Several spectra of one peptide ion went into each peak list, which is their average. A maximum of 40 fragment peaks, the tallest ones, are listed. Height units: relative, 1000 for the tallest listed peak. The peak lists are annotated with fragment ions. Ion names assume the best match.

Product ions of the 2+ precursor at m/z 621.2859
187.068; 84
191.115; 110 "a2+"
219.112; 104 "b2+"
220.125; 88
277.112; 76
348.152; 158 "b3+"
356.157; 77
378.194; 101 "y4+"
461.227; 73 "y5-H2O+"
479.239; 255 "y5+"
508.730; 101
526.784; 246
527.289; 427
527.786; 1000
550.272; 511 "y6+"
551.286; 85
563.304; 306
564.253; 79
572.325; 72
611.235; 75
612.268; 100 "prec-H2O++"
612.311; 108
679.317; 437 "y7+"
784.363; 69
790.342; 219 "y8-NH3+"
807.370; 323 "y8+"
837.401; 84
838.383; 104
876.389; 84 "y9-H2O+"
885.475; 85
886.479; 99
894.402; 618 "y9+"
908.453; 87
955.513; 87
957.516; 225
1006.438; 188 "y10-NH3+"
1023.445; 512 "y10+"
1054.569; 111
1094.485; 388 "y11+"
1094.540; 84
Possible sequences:
1. FAESQEATSSGK | 99%
Modifications: none
Formula: C51H80N14O22
Theoretical neutral mass: 1240.5572 Da

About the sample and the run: Species of origin: Zea mays. Frag. method: CID.